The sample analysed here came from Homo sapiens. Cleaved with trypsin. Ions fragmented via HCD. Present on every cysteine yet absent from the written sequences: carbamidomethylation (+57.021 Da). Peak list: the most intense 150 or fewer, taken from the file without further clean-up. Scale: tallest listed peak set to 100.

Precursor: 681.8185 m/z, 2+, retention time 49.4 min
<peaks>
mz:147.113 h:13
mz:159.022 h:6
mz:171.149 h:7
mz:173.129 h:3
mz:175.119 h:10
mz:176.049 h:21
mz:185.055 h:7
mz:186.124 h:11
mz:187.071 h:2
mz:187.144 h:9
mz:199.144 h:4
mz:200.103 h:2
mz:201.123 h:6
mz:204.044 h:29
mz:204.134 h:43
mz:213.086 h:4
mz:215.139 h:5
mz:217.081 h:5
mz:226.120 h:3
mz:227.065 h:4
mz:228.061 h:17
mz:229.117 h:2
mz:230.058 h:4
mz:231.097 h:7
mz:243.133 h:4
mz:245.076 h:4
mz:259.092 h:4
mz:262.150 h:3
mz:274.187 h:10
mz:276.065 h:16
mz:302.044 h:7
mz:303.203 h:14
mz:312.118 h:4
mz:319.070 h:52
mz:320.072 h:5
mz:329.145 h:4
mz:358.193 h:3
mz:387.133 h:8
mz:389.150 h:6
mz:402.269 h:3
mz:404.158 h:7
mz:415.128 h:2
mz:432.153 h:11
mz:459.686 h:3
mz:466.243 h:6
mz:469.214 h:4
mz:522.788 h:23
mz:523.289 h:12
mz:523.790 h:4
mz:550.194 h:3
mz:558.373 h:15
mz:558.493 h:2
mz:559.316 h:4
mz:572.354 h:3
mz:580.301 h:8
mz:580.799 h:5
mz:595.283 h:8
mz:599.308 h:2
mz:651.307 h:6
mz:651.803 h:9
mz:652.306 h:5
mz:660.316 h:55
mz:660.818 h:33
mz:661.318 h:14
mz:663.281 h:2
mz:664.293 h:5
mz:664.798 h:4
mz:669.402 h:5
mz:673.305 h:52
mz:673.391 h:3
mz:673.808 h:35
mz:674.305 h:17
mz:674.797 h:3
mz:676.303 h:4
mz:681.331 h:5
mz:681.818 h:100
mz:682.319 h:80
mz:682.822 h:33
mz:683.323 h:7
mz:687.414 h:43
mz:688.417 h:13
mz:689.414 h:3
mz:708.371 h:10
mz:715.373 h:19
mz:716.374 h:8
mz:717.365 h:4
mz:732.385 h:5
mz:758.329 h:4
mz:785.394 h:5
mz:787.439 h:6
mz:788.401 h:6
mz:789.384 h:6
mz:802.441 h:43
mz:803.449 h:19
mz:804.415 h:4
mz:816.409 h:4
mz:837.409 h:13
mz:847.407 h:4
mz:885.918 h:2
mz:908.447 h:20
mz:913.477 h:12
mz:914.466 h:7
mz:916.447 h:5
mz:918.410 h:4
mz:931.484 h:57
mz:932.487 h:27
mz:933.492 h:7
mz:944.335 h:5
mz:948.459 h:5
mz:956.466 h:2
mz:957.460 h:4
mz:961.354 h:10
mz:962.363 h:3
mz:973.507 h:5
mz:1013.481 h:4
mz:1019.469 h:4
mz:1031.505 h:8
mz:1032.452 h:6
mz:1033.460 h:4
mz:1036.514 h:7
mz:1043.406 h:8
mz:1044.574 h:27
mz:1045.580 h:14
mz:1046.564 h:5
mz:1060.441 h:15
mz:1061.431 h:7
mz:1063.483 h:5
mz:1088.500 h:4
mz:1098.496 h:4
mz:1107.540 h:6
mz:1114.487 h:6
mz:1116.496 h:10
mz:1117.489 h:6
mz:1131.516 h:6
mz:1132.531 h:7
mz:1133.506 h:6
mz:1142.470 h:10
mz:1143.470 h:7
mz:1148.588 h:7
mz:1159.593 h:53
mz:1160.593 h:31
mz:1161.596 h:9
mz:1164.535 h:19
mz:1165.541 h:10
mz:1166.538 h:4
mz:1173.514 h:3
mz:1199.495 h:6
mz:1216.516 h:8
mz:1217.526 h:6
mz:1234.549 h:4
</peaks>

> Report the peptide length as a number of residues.
The peptide has 11 residues.

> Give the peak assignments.
681.818 (p++) | 682.319 (p++ M+1) | 931.484 (y8) | 1159.593 (y10) | 319.070 (b2) | 673.305 (p-NH3++) | 204.134 (y2) | 687.414 (y6) | 802.441 (y7) | 673.808 (p-NH3++ M+1) | 682.822 (p++ M+2) | 1160.593 (y10 M+1) | 204.044 (b1) | 932.487 (y8 M+1) | 1044.574 (y9) | 522.788 (y9++) | 176.049 (a1) | 803.449 (y7 M+1) | 674.305 (p-NH3++ M+2) | 558.373 (y5) | 1060.441 (b8) | 303.203 (y3) | 1045.580 (y9 M+1) | 688.417 (y6 M+1) | 147.113 (y1) | 913.477 (y8-H2O) | 523.289 (y9++ M+1) | 432.153 (b3) | 186.124 (y2-H2O) | 1142.470 (b9-NH3) | 1161.596 (y10 M+2) | 1043.406 (b8-NH3) | 580.301 (y10++) | 1216.516 (b10) | 171.149 (internal-VV-CO) | 404.158 (a3) | 683.323 (p++ M+3) | 933.492 (y8 M+2) | 1143.470 (b9-NH3 M+1) | 201.123 (internal-DL-CO) | 466.243 (y8++) | 1199.495 (b10-NH3) | 1217.526 (b10 M+1) | 320.072 (b2 M+1) | 217.081 (internal-ED-CO) | 580.799 (y10++ M+1) | 215.139 (internal-LE-CO) | 669.402 (y6-H2O) | 944.335 (b7-NH3) | 245.076 (internal-ED) | 523.790 (y9++ M+2) | 199.144 (internal-VV) | 243.133 (internal-LE) | 227.065 (internal-ED-H2O) | 402.269 (y4) | 229.117 (internal-DL)

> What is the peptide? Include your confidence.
{"[+43.0058]-CDLEDERVVGK": 0.99}

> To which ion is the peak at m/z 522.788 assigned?
For m/z 522.788, the assignment is y9++: the last 9 residues (LEDERVVGK), charge 2+.

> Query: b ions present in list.
b1, b2, b3, b8 and b10.